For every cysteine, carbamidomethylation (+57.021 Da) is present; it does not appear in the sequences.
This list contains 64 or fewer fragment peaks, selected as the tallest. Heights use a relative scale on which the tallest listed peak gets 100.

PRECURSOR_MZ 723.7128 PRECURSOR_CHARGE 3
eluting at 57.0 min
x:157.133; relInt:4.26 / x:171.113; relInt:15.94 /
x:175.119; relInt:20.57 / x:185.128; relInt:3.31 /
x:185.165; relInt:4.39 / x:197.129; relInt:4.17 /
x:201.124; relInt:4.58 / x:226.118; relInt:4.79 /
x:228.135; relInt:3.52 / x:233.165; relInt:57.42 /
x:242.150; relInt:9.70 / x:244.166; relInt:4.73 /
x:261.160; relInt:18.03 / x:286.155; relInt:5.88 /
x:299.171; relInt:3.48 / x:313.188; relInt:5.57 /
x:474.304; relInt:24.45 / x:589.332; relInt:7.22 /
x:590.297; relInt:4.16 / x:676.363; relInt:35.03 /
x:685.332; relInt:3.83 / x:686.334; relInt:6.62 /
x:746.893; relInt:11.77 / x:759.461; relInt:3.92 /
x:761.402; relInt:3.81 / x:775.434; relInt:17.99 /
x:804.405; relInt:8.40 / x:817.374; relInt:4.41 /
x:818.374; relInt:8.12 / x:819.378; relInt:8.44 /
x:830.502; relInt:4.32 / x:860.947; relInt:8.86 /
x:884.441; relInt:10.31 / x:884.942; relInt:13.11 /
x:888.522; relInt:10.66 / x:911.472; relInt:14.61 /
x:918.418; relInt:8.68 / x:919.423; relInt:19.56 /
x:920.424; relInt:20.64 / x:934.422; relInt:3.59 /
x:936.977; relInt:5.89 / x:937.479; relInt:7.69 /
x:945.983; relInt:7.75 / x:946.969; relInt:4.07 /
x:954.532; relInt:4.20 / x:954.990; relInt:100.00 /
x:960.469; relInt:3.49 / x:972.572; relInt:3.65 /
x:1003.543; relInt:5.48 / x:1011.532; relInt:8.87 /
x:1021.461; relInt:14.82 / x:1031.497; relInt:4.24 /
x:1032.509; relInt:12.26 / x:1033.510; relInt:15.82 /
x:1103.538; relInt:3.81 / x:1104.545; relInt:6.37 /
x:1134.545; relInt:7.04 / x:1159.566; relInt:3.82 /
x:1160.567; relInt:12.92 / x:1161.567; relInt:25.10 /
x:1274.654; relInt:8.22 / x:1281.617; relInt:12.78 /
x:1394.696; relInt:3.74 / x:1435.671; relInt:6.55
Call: FLSTLDRFGEDLVSDSLVR
Estimated confidence: almost certain
Elemental formula: C96H153N25O32
Precursor error: +2.4 ppm
Intensity explained: 52%
Cleavages seen: 13 of 18
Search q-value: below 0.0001
Protein: O-Glycosyl hydrolases (FRAAL6295, Q0RCA9)
Protein positions: 487-505
Taxon: Frankia alni
Peak annotations: 175.119 y_1 | 201.124 internal LS | 233.165 a_2 | 261.160 b_2 | 474.304 y_4 | 589.332 y_5 | 676.363 y_6 | 746.893 y_13^2 | 775.434 y_7 | 804.405 y_14^2 | 860.947 y_15^2 | 888.522 y_8 | 911.472 y_16^2 | 945.983 y_17-H2O^2 | 954.990 y_17^2 | 1003.543 y_9 | 1011.532 y_18^2 | 1281.617 b_11 | 1394.696 b_12

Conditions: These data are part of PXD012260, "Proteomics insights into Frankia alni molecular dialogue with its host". The sample is from Frankia alni ACN14a. The proteins underwent trypsin digestion. Recorded on Q Exactive.